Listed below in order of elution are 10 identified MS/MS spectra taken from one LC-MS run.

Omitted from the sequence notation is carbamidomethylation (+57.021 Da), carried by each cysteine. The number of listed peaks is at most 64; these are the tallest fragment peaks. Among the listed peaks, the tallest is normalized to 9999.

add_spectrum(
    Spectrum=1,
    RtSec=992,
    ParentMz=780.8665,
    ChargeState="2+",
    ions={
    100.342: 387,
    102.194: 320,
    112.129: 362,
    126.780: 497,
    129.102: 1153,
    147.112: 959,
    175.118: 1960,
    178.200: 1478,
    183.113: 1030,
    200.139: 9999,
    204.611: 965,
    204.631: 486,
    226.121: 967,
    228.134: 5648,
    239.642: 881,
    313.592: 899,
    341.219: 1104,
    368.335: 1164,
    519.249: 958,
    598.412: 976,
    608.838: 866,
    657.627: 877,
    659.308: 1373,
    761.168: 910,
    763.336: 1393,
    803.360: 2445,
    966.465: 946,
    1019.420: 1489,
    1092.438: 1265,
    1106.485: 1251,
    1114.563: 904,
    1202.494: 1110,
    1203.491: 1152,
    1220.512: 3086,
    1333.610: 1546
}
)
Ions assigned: 147.112: y1 +K, 659.308: y7, 803.360: y9 +GS, 1019.420: y11 +SE, 1106.485: y12 +S, 1220.512: y13 +N, 1333.610: y14 +I, 228.134: b2 +NI, 341.219: b3 +I, 129.102: y1-H2O, 1202.494: y13-H2O, 1203.491: b13-NH3, 200.139: a2
Proposed peptide: NIINSSEGSSSGSGHK [90%]
Molecular formula: C61H101N21O27
Matched intensity: 61%

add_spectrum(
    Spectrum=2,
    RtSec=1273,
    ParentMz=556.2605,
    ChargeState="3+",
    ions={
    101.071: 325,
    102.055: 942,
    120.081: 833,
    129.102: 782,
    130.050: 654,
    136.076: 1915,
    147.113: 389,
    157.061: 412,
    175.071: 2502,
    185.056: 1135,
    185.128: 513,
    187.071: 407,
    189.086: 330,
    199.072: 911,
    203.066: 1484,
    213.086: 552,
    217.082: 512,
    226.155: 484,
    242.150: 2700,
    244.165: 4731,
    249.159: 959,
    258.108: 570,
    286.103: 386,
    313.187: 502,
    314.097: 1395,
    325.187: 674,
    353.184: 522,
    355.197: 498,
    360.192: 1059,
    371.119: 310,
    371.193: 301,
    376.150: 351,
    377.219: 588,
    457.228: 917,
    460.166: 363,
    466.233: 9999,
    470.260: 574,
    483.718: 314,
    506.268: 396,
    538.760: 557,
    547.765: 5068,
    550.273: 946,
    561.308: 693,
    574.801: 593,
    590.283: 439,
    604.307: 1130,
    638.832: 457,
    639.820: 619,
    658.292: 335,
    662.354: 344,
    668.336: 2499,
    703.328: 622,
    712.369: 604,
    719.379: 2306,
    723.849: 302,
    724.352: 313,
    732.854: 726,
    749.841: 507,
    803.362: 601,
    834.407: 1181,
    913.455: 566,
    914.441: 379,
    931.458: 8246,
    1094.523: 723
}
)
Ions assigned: 147.113: y1 +K, 561.308: y5, 662.354: y6 +T, 719.379: y7 +G, 360.192: y7(2+), 834.407: y8 +D, 931.458: y9 +P, 466.233: y9(2+), 1094.523: y10 +Y, 547.765: y10(2+), 604.307: y11(2+) +L, 639.820: y12(2+) +A, 668.336: y13(2+) +G, 732.854: y14(2+) +E, 203.066: b2 +DS, 460.166: b5 +EGA, 129.102: y1-H2O, 913.455: y9-H2O, 457.228: y9-H2O(2+), 538.760: y10-H2O(2+), 723.849: y14-H2O(2+), 185.056: b2-H2O, 314.097: b3-H2O, 371.119: b4-H2O, 175.071: a2, 185.128: int(AL), 187.071: int(EG), 189.086: int(TS), 199.072: int(SE-H2O), 213.086: int(PD), 217.082: int(SE), 242.150: int(GAL), 258.108: int(EGA), 371.193: int(EGAL), 376.150: int(YPD), 102.055: imm E, 136.076: imm Y, 724.352: y14-H2O(2+) iso1
Proposed peptide: DSEGALYPDGTSGRNK [99%]
Molecular formula: C68H107N21O28
Matched intensity: 75%

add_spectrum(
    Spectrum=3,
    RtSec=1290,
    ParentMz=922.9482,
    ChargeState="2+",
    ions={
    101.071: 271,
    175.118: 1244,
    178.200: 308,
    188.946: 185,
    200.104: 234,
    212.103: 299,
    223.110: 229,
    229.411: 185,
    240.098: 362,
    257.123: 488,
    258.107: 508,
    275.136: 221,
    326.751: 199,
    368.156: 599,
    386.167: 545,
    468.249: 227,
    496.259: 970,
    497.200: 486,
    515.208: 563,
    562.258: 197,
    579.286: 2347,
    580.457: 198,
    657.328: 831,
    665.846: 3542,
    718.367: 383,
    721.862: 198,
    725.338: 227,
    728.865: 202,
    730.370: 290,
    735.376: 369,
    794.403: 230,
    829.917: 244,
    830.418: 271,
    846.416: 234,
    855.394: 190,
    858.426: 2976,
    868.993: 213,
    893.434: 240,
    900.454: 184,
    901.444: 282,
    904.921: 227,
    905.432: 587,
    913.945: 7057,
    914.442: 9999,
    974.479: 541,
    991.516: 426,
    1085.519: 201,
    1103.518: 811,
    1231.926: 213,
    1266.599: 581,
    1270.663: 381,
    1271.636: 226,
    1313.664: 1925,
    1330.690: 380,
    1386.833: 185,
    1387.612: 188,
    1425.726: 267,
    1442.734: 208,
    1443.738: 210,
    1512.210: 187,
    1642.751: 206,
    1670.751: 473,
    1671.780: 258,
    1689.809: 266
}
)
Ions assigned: 175.118: y1 +R, 579.286: y5, 735.376: y6 +R, 991.516: y8 +QQ, 496.259: y8(2+), 1330.690: y11 +PLE, 665.846: y11(2+), 730.370: y12(2+) +E, 794.403: y13(2+) +Q, 829.917: y14(2+) +A, 858.426: y15(2+) +G, 258.107: b3 +EGA, 386.167: b4 +Q, 515.208: b5 +E, 725.338: b7 +PL, 1266.599: b11, 1670.751: b15, 562.258: y5-NH3, 718.367: y6-NH3, 846.416: y7-NH3, 974.479: y8-NH3, 1103.518: y9-NH3, 1313.664: y11-NH3, 657.328: y11-NH3(2+), 721.862: y12-NH3(2+), 240.098: b3-H2O, 368.156: b4-H2O, 497.200: b5-H2O, 913.945: precursor-H2O(2+), 914.442: precursor-NH3(2+), 200.104: int(AQ), 257.123: int(QQ), 101.071: imm Q, 830.418: y14(2+) iso1
Proposed peptide: EGAQEPLEQQRPSGYR [99%]
Molecular formula: C77H121N25O28
Matched intensity: 85%

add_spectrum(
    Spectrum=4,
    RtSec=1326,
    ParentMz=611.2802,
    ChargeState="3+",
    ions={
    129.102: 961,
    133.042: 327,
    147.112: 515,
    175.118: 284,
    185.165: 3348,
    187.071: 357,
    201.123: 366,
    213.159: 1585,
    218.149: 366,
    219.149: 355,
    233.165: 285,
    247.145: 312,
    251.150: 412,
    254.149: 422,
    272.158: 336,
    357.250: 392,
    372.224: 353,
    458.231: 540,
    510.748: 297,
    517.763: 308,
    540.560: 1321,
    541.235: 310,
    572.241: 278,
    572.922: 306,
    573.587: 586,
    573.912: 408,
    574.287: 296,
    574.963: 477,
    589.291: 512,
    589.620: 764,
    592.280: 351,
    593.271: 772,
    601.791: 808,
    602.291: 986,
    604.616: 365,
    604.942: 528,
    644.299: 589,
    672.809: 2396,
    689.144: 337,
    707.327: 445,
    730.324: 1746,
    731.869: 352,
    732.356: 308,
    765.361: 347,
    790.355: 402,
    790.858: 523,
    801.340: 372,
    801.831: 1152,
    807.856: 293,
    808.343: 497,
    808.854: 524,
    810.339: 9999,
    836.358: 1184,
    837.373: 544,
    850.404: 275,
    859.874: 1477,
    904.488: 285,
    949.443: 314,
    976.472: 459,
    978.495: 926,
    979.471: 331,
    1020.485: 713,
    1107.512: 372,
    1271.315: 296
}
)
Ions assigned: 175.118: y1 +R, 458.231: y4 +GPE, 644.299: y11(2+), 672.809: y12(2+) +G, 730.324: y13(2+) +D, 810.339: y14(2+) +C, 540.560: y14(3+), 859.874: y15(2+) +V, 573.587: y15(3+), 213.159: b2 +LV, 801.340: y14-H2O(2+), 801.831: y14-NH3(2+), 185.165: a2, 133.042: imm C(cam)
Proposed peptide: LVCDGPNGCKCLGPER [90%]
Molecular formula: C73H122N24O25S3
Matched intensity: 53%

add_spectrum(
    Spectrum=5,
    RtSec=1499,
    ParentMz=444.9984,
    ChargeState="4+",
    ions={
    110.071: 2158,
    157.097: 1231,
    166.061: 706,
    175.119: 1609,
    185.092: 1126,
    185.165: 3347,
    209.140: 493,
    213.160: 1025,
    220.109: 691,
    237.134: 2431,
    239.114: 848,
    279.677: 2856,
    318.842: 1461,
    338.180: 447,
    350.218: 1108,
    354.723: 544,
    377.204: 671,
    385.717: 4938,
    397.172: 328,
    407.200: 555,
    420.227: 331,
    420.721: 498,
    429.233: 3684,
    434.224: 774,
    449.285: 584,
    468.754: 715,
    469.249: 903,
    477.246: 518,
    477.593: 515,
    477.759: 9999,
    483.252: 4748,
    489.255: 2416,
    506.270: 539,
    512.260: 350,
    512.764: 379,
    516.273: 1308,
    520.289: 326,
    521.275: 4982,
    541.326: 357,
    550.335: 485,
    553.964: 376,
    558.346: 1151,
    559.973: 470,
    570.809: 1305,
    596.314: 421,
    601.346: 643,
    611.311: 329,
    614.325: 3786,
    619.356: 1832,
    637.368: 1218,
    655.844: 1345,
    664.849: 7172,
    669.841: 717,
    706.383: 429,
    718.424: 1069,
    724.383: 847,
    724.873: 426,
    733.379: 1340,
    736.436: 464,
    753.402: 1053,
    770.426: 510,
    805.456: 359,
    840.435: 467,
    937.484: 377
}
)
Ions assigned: 175.119: y1 +R, 558.346: y4 +NLR, 279.677: y4(2+), 770.426: y6 +PD, 385.717: y6(2+), 429.233: y7(2+) +S, 477.759: y8(2+) +P, 318.842: y8(3+), 521.275: y9(2+) +S, 570.809: y10(2+) +V, 614.325: y11(2+) +S, 664.849: y12(2+) +T, 733.379: y13(2+) +H, 489.255: y13(3+), 559.973: y15(3+) +LV, 213.160: b2 +VL, 449.285: b4 +VH, 550.335: b5 +T, 637.368: b6 +S, 736.436: b7 +V, 541.326: y4-NH3, 753.402: y6-NH3, 377.204: y6-NH3(2+), 840.435: y7-NH3, 420.227: y7-H2O(2+), 420.721: y7-NH3(2+), 937.484: y8-NH3, 468.754: y8-H2O(2+), 469.249: y8-NH3(2+), 512.764: y9-NH3(2+), 655.844: y12-H2O(2+), 619.356: b6-H2O, 718.424: b7-H2O, 805.456: b8-H2O, 185.165: a2, 157.097: int(SP-CO), 185.092: int(SP), 209.140: int(VH-CO), 237.134: int(VH), 239.114: int(HT), 338.180: int(VHT), 350.218: int(LVH), 397.172: int(PSPD), 596.314: int(PDNLR), 110.071: imm H
Proposed peptide: VLVHTSVSPSPDNLRR [99%]
Molecular formula: C76H129N25O24
Matched intensity: 83%

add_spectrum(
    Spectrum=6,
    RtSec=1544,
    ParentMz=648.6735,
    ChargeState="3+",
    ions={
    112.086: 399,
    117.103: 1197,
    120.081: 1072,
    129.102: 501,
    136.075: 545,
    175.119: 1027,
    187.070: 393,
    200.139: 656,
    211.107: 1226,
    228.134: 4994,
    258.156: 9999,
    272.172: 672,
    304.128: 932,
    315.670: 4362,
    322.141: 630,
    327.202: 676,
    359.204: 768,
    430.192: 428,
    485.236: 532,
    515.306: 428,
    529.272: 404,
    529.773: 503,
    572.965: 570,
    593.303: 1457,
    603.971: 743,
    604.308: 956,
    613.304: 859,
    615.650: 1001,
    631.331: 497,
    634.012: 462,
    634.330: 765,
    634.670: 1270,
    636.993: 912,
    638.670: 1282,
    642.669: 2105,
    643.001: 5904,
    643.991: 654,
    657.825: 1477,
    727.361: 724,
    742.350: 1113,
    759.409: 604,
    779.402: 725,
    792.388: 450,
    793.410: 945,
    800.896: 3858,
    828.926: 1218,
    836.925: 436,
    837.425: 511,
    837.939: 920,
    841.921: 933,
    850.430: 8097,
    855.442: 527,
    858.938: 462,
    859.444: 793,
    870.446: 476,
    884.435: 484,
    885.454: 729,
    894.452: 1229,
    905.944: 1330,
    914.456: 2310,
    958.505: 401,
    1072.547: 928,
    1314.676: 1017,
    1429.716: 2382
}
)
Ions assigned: 175.119: y1 +R, 272.172: y2 +P, 359.204: y3 +S, 515.306: y4 +R, 258.156: y4(2+), 315.670: y5(2+) +D, 529.272: y9(2+), 593.303: y10(2+) +Q, 657.825: y11(2+) +E, 858.938: y14(2+) +VFR, 572.965: y14(3+), 615.650: y15(3+) +Q, 228.134: b2 +VQ, 327.202: b3 +V, 759.409: b6 +FRE, 958.505: b8 +QA, 1072.547: b9 +N, 1314.676: b11 +LE, 1429.716: b12 +D, 793.410: b13(2+) +R, 836.925: b14(2+) +S, 885.454: b15(2+) +P, 613.304: y5-NH3, 742.350: y6-NH3, 855.442: y7-NH3, 485.236: y8-NH3(2+), 727.361: y12-NH3(2+), 800.896: y13-NH3(2+), 850.430: y14-NH3(2+), 914.456: y15-NH3(2+), 211.107: b2-NH3, 870.446: b7-NH3, 200.139: a2, 642.669: precursor-H2O(3+), 643.001: precursor-NH3(3+), 112.086: imm R-NH3, 120.081: imm F, 529.773: y9(2+) iso1, 837.425: b14(2+) iso1, 859.444: y14(2+) iso1
Proposed peptide: VQVFREQANLEDRSPR [99%]
Molecular formula: C82H134N28O27
Matched intensity: 78%

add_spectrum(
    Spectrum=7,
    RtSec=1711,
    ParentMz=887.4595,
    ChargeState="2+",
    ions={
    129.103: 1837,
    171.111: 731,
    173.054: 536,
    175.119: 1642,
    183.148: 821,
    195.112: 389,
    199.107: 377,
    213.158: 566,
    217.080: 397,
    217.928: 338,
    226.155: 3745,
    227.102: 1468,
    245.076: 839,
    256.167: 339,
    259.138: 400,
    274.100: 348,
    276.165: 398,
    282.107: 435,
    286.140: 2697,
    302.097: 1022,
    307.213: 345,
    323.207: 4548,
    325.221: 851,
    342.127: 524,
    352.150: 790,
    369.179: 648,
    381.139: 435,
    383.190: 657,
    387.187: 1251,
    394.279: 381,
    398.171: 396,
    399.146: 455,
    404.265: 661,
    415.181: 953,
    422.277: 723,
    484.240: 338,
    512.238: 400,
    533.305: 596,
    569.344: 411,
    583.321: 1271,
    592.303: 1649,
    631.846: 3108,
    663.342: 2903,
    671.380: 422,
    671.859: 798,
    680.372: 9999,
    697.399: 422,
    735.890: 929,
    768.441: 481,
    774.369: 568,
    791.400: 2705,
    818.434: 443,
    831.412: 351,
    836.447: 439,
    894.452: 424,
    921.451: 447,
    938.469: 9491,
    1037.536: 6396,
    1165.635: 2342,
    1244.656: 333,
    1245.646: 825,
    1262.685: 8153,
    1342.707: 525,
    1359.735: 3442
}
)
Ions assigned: 175.119: y1 +R, 276.165: y2 +T, 592.303: y5 +STQ, 663.342: y6 +A, 791.400: y7 +Q, 938.469: y8 +F, 1037.536: y9 +V, 1165.635: y10 +K, 583.321: y10(2+), 1262.685: y11 +P, 631.846: y11(2+), 1359.735: y12 +P, 680.372: y12(2+), 171.111: b2 +IG, 286.140: b3 +D, 415.181: b4 +E, 512.238: b5 +P, 836.447: b8 +PKV, 259.138: y2-NH3, 774.369: y7-NH3, 1245.646: y11-NH3, 1342.707: y12-NH3, 671.859: y12-NH3(2+), 735.890: y13-H2O(2+), 818.434: b8-H2O, 387.187: a4, 484.240: a5, 173.054: int(GD), 195.112: int(PP), 199.107: int(EP-CO), 217.080: int(DE-CO), 226.155: int(PK), 227.102: int(EP), 245.076: int(DE), 302.097: int(GDE), 323.207: int(PPK), 325.221: int(PKV), 342.127: int(DEP), 422.277: int(PPKV), 569.344: int(PPKVF), 697.399: int(PPKVFQ)
Proposed peptide: IGDEPPKVFQASTQTR [99%]
Molecular formula: C77H124N22O26
Matched intensity: 87%

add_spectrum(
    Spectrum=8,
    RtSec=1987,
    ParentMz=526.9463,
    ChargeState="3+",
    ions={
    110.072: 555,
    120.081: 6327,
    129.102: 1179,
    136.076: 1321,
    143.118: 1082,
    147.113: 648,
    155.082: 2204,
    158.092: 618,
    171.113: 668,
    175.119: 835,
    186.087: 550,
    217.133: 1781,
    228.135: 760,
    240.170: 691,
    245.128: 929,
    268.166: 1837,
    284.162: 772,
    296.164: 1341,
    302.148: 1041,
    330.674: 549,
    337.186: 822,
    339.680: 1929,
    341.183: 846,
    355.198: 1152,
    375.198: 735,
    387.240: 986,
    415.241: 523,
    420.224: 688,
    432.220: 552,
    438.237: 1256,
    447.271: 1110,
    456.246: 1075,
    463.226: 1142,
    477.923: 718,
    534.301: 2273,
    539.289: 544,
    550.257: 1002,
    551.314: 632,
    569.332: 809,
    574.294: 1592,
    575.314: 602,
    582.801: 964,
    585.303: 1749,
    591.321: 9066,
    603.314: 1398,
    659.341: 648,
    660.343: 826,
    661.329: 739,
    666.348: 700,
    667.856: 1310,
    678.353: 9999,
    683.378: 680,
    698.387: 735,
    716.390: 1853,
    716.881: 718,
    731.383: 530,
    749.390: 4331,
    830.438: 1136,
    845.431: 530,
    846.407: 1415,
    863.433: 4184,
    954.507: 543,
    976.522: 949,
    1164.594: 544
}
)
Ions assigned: 147.113: y1 +K, 447.271: y4 +SRG, 534.301: y5 +S, 591.321: y6 +G, 296.164: y6(2+), 678.353: y7 +S, 339.680: y7(2+), 749.390: y8 +A, 375.198: y8(2+), 863.433: y9 +N, 432.220: y9(2+), 976.522: y10 +L, 539.289: y11(2+) +T, 1164.594: y12 +S, 582.801: y12(2+), 667.856: y14(2+) +GL, 477.923: y15(3+) +P, 245.128: b2 +FP, 302.148: b3 +G, 603.314: b6 +LST, 716.390: b7 +L, 830.438: b8 +N, 129.102: y1-H2O, 574.294: y6-NH3, 660.343: y7-H2O, 661.329: y7-NH3, 330.674: y7-H2O(2+), 731.383: y8-H2O, 845.431: y9-H2O, 846.407: y9-NH3, 659.341: y14-NH3(2+), 585.303: b6-H2O, 698.387: b7-H2O, 217.133: a2, 575.314: a6, 143.118: int(GL-CO), 155.082: int(PG), 158.092: int(NA-CO), 171.113: int(GL), 186.087: int(NA), 228.135: int(LN), 268.166: int(PGL), 355.198: int(PGLS), 456.246: int(PGLST), 569.332: int(PGLSTL), 120.081: imm F
Proposed peptide: FPGLSTLNASGSSRGK [98%]
Molecular formula: C67H111N21O23
Matched intensity: 84%

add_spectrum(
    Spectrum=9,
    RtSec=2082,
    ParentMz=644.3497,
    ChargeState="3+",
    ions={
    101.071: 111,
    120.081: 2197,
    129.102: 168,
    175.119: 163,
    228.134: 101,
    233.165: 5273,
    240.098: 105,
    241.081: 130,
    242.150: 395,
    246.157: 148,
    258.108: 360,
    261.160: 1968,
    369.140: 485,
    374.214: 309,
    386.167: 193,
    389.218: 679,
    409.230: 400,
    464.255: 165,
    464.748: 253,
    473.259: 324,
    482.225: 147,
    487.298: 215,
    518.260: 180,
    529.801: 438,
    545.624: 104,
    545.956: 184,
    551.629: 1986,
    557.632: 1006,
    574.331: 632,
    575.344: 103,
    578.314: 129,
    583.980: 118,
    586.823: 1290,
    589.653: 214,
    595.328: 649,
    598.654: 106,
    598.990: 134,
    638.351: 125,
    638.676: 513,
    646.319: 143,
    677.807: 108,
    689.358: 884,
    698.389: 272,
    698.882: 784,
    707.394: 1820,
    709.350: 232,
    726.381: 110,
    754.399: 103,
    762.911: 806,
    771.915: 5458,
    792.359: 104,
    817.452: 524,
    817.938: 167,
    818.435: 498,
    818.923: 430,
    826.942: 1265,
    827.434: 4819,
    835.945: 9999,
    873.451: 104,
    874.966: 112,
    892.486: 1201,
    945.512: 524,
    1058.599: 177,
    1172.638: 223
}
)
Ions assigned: 175.119: y1 +R, 246.157: y2 +A, 374.214: y3 +Q, 487.298: y4 +L, 574.331: y5 +S, 689.358: y6 +D, 817.452: y7 +K, 409.230: y7(2+), 945.512: y8 +Q, 473.259: y8(2+), 1058.599: y9 +I, 529.801: y9(2+), 1172.638: y10 +N, 586.823: y10(2+), 707.394: y12(2+) +QL, 771.915: y13(2+) +E, 835.945: y14(2+) +Q, 557.632: y14(3+), 892.486: y15(2+) +L, 595.328: y15(3+), 261.160: b2 +FL, 389.218: b3 +Q, 518.260: b4 +E, 646.319: b5 +Q, 873.451: b7 +LN, 464.255: y8-H2O(2+), 464.748: y8-NH3(2+), 578.314: y10-NH3(2+), 698.389: y12-H2O(2+), 698.882: y12-NH3(2+), 762.911: y13-H2O(2+), 826.942: y14-H2O(2+), 827.434: y14-NH3(2+), 233.165: a2, 638.351: precursor-H2O(3+), 638.676: precursor-NH3(3+), 228.134: int(LN), 240.098: int(QE-H2O), 242.150: int(LQ), 258.108: int(QE), 386.167: int(QEQ), 101.071: imm Q, 120.081: imm F
Proposed peptide: FLQEQLNIQKDSLQAR [99%]
Molecular formula: C84H139N25O27
Matched intensity: 89%

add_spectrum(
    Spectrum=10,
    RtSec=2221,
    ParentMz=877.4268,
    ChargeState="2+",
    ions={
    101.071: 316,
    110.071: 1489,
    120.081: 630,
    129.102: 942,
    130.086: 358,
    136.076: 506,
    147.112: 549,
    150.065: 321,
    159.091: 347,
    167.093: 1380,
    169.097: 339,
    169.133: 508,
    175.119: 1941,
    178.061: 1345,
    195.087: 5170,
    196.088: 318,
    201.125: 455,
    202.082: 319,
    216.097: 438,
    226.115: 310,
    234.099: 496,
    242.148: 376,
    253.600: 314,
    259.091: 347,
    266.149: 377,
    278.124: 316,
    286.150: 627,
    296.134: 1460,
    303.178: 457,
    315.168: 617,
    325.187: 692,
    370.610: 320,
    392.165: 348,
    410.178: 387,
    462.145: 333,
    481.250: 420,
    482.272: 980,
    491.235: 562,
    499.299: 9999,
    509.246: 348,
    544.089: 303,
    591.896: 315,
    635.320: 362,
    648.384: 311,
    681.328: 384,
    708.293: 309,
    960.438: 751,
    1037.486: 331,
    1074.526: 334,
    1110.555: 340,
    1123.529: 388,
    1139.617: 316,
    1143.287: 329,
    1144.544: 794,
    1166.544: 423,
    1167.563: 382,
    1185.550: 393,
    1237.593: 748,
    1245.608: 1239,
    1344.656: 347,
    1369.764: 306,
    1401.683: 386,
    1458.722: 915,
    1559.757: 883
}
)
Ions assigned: 175.119: y1 +R, 303.178: y2 +Q, 499.299: y4 +PV, 960.438: y7 +CWD, 1144.544: y9 +AL, 1245.608: y10 +T, 1344.656: y11 +V, 1401.683: y12 +G, 1458.722: y13 +G, 1559.757: y14 +T, 195.087: b2 +GH, 296.134: b3 +T, 410.178: b5 +GG, 509.246: b6 +V, 681.328: b8 +TA, 286.150: y2-NH3, 482.272: y4-NH3, 278.124: b3-H2O, 392.165: b5-H2O, 491.235: b6-H2O, 167.093: a2, 481.250: a6, 201.125: int(VT), 216.097: int(TGG), 315.168: int(TGGV), 325.187: int(PVQ), 462.145: int(CWD), 101.071: imm Q, 110.071: imm H, 159.091: imm W
Proposed peptide: GHTGGVTALCWDPVQR [99%]
Molecular formula: C75H116N24O23S
Matched intensity: 70%

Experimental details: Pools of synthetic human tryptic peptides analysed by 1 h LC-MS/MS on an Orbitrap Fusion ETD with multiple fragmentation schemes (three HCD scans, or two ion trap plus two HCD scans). Conditions of this sample: run type: standard. Fragmentation = HCD. These are synthetic peptides, not a digest.